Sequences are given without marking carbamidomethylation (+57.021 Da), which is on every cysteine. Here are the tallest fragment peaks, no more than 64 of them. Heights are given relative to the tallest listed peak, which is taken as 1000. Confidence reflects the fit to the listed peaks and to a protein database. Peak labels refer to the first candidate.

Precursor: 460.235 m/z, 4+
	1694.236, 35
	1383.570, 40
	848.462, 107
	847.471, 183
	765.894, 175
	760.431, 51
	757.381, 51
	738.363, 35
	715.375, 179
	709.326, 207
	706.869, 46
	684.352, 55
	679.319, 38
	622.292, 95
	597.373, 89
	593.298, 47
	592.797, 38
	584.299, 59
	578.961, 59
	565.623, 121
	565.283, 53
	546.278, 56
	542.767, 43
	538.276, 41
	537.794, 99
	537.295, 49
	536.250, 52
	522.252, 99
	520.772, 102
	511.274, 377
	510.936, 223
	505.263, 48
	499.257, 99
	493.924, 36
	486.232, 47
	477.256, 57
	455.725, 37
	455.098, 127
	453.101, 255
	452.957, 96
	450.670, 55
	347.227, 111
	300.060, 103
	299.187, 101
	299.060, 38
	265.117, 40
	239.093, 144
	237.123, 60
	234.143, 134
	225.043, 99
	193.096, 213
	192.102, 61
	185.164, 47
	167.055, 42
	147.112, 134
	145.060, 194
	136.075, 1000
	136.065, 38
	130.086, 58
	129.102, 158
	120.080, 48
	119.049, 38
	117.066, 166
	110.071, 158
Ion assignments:
* 136.075 = Imm-Y
* 511.274 = y(13)^3+i
* 510.936 = y(13)^3
* 145.060 = b(2)
* 847.471 = y(7)
* 715.375 = y(12)^2
* 765.894 = y(13)^2
* 117.066 = a(2)
* 129.102 = y(1)-H2O
* 110.071 = Imm-H
* 234.143 = y(2)
* 147.112 = y(1)
* 347.227 = y(3)
* 299.187 = y(5)^2
* 597.373 = y(5)
* 237.123 = int(YT-CO)
* 584.299 = y(15)^3
* 130.086 = y(1)-NH3
* 477.256 = y(12)^3
* 565.283 = y(14)^3
* 757.381 = y(13)-NH3^2
* 760.431 = y(6)
* 706.869 = y(12)-NH3^2
* 265.117 = int(YT)
* 455.725 = precursor-H2O^4
Candidate: SGYTSRNPQSYHLLSK
Match probability: 99%
Runners-up: nothing close
Formula: C80H124N24O26
Calculated monoisotopic mass: 1836.9119 Da
Protein's organism: Homo sapiens
Precursor neutral mass: 1836.911 Da
Stretches of unproven order: S5-Q9, H12-L13

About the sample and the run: Source organism: Homo sapiens. Protein cleavage by trypsin. Fragmentation mode: HCD.